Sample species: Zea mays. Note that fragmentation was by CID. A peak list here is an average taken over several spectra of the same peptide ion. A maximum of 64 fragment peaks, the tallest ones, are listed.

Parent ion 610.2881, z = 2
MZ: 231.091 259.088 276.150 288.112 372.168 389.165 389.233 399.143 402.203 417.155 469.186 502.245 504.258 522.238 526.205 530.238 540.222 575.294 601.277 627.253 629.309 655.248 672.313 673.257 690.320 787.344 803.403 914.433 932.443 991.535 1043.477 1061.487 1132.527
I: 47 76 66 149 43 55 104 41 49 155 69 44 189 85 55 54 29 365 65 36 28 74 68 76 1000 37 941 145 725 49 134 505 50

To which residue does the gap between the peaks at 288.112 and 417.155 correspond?
The distance between the peaks is 129.043, which fits the residue mass of glutamate (E), 129.043.

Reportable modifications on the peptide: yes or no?
No reportable modification.

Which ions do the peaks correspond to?
ion	m/z
y2	276.150
y3	389.233
y4	504.258
y5	575.294
y6	690.320
y7	803.403
y7++	402.203
y8	932.443
y9	1061.487
y10	1132.527
b3	288.112
b4	417.155
b5	530.238
y6-H2O	672.313
y8-H2O	914.433
y9-H2O	1043.477
y9-H2O++	522.238
b4-H2O	399.143
b6-H2O	627.253
a4	389.165
a5	502.245
prec-H2O++	601.277
int. EE-CO	231.091
int. EE	259.088
int. EEL	372.168

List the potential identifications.
SAEELDADLEK (confidence 99%)

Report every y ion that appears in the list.
y2, y3, y4, y5, y6, y7, y8, y9 and y10.

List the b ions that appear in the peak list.
b3, b4 and b5.